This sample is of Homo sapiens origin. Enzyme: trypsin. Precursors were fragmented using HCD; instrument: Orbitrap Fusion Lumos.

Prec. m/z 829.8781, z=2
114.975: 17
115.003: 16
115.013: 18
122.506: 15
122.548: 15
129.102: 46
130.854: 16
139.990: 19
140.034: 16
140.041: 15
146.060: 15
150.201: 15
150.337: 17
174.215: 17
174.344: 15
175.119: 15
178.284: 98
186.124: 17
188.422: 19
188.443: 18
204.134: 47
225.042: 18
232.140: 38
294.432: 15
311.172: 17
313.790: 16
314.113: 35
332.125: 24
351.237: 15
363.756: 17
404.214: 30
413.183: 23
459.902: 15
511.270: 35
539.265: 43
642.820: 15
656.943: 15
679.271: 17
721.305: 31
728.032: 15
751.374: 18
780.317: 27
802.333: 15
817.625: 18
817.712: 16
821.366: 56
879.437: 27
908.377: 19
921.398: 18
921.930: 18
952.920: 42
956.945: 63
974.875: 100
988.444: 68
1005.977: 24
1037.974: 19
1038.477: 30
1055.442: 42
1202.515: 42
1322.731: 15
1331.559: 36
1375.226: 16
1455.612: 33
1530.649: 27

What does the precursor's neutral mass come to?
1657.742 Da, calculated as (m/z − 1.00728) × 2.

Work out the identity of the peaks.
y2 +GK (204.134), y4 +AE (404.214), y6 +C[+57.0215]D (679.271), y7 +T (780.317), y8 +Q (908.377), y9 +F (1055.442), y10 +F (1202.515), y11 +E (1331.559), y13 +AQ (1530.649), b6 (751.374), b7 +Q (879.437), b12 (1455.612), y1-H2O (129.102), y2-H2O (186.124), y12-H2O++ (721.305), b3-NH3 (311.172), p-NH3++ (821.366)

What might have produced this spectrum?
1. KAQEFFQTC[+57.0215]DAEGK: confident

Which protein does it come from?
EF-hand calcium-binding domain-containing protein 4B (CRACR2A, Q9BSW2), residues 54 to 67.